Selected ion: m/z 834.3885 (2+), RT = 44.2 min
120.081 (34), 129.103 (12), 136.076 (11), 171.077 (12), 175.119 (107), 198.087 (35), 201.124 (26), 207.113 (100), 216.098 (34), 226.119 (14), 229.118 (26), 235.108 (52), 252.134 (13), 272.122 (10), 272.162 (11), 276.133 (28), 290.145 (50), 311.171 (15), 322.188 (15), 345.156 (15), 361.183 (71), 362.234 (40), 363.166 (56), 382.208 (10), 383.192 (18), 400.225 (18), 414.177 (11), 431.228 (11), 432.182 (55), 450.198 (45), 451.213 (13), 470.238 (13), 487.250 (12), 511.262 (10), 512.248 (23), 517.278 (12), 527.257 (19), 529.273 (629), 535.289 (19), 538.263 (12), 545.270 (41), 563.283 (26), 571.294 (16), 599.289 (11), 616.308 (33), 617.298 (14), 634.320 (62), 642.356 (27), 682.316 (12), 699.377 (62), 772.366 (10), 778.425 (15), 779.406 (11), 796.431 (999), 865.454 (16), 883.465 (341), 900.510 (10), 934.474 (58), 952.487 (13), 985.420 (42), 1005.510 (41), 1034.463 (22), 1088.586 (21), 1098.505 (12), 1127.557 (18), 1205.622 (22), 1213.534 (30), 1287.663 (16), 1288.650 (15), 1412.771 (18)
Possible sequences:
* SFQSLAC(+47.98)SPGLPAADR (0.90)
Mods: trioxidation on C7 | Calculated monoisotopic mass: 1666.7621 Da | Error: +0.2 ppm | Share of listed intensity explained: 80% | From protein: PDZ and LIM domain protein 2 (PDLIM2, Q96JY6) | Position in protein: 154-169 | Neutral mass: 1666.762 Da | Order not fixed by the main ion series: S1-F2, P12-A13
Assignments: {"imm. F": 120.081, "y1+": 175.119, "int(QS-H2O)": 198.087, "int(SL)": 201.124, "a2+": 207.113, "int(QS)": 216.098, "b2+": 235.108, "int(SLA)": 272.162, "int(FQ)": 276.133, "y2+": 290.145, "b3-H2O+": 345.156, "y3+": 361.183, "b3+": 363.166, "b4+": 450.198, "y5-H2O+": 511.262, "y5-NH3+": 512.248, "y5+": 529.273, "a5+": 535.289, "b5-H2O+": 545.270, "b5+": 563.283, "b6-H2O+": 616.308, "b6-NH3+": 617.298, "b6+": 634.320, "y6+": 642.356, "y7+": 699.377, "y8-H2O+": 778.425, "y8-NH3+": 779.406, "y8+": 796.431, "y9-H2O+": 865.454, "y9+": 883.465, "y10+": 1034.463}

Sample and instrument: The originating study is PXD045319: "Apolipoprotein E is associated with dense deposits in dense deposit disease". The sample was taken from Homo sapiens. Experimental condition: material: laser-microdissected glomeruli (FFPE kidney biopsy). Protease for the digest: trypsin.